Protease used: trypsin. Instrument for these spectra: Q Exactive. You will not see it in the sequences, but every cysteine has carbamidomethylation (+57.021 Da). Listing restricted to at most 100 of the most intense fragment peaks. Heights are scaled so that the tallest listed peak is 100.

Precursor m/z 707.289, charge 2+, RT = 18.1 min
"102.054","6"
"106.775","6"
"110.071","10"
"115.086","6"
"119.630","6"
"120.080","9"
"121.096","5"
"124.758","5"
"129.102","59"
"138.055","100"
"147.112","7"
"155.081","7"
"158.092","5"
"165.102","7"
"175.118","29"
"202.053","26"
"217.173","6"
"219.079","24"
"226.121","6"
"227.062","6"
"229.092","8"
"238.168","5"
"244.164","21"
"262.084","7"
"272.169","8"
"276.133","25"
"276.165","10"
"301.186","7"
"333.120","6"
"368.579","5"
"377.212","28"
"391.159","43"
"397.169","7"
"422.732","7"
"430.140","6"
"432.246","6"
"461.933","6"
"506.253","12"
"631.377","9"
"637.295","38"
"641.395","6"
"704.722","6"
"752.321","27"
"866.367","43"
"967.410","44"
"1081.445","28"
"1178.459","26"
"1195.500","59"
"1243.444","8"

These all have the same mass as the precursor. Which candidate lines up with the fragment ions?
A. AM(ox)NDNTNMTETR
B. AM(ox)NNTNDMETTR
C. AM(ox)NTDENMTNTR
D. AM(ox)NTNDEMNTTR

B
Counting the matched b and y ions gives 8 for A, 12 for B, 6 for C and 8 for D.

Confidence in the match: firm
Annotation: y1+ = 175.118 | y2+ = 276.165 | y3+ = 377.212 | y4+ = 506.253 | y5+ = 637.295 | y6+ = 752.321 | y7+ = 866.367 | y8+ = 967.410 | y9+ = 1081.445 | y10+ = 1195.500 | b2+ = 219.079 | b3+ = 333.120 | y1-NH3+ = 158.092 | y10-NH3+ = 1178.459 | b2-CH4SO+ = 155.081 | b4-NH3+ = 430.140 | internal NN = 229.092 | internal M(ox)N = 262.084 | E immonium = 102.054